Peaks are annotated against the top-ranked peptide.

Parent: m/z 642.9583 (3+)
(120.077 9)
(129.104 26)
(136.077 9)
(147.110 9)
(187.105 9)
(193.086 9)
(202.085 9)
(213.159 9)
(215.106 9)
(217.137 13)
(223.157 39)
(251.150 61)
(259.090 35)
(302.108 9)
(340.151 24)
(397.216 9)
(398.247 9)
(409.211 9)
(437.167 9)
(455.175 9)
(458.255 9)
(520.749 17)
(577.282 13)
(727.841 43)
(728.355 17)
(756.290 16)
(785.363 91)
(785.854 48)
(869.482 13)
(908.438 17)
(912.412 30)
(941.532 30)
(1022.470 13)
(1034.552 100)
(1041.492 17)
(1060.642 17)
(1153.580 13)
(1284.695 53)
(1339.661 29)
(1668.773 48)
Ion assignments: 129.104: y1-H2O+, 147.110: y1+, 259.090: b2+, 340.151: b3-H2O+, 455.175: b4-H2O+, 520.749: y9++, 577.282: y10++, 727.841: y12++, 756.290: b6-H2O+, 785.363: y13++, 912.412: y8+, 1022.470: y9-H2O+, 1153.580: y10+, 1339.661: y11+, 1668.773: y14+
Rank 1: EEVDDWIKTDDAESFK - 99%
Mods: none
Calculated monoisotopic mass: 1925.8531 Da
Error: +0.0 ppm
Bonds covered: 8 of 15
Precursor neutral mass: 1925.853 Da
Order not shown by the fragments: T9-F15

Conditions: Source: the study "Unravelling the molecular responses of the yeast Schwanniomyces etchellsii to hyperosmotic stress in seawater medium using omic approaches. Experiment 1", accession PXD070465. The sample: organism: Schwanniomyces etchellsii; strain: CECT 11406; material: yeast cells. For digestion, trypsin was used. Instrument | TripleTOF 6600+.